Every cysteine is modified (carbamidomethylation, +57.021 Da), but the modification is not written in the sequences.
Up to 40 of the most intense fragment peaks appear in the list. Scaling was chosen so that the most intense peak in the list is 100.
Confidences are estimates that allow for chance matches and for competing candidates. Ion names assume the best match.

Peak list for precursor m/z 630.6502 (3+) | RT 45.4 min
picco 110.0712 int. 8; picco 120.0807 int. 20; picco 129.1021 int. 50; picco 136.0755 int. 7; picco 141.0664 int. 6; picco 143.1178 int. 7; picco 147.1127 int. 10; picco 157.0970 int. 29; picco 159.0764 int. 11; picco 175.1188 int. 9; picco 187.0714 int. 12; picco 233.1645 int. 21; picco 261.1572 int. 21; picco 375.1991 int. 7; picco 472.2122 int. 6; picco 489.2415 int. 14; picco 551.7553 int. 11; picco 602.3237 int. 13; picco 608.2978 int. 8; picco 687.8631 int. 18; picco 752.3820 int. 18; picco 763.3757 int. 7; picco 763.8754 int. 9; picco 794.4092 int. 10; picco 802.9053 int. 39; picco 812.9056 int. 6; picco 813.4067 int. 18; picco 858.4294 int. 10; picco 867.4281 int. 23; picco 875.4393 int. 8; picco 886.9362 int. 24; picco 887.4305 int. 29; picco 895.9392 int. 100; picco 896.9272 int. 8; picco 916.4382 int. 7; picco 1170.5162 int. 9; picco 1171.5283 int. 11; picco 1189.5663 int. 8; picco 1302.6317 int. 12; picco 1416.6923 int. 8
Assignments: {"y(1) +K": 147.1127, "y(2) +N": 261.1572, "y(3) +N": 375.1991, "y(4) +N": 489.2415, "y(5) +L": 602.3237, "y(7) +CL": 875.4393, "y(11)++": 687.8631, "y(12)++ +E": 752.3820, "y(13)++ +T": 802.9053, "y(14)++ +E": 867.4281, "y(15)++ +G": 895.9392, "b(2) +VG": 157.0970, "y(4)-NH3": 472.2122, "y(15)-H2O++": 886.9362, "y(15)-NH3++": 887.4305, "a(2)": 129.1021, "int. GE-CO": 159.0764, "int. GE": 187.0714}
Match: VGETETRLECLLNNNK, firm, 99%
Elemental formula: C77H132N24O29S; Calculated monoisotopic mass: 1888.9313 Da; Precursor error: -1.3 ppm; Matched intensity: 66%; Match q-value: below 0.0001; Measured neutral mass: 1888.929 Da; Order not fixed by the main ion series: T6-E9, C10-L11

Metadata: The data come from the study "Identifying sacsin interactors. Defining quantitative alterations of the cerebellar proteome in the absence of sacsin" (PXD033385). Organisms in this study: Homo sapiens and Mus musculus. The sample: strain: C57BL/6; material: cerebellum; genotype: Sacs knockout; extract: whole tissue lysate (8 M urea); method: Orbitrap Exploris 480. Cleaved with trypsin. Fragmentation mode: HCD.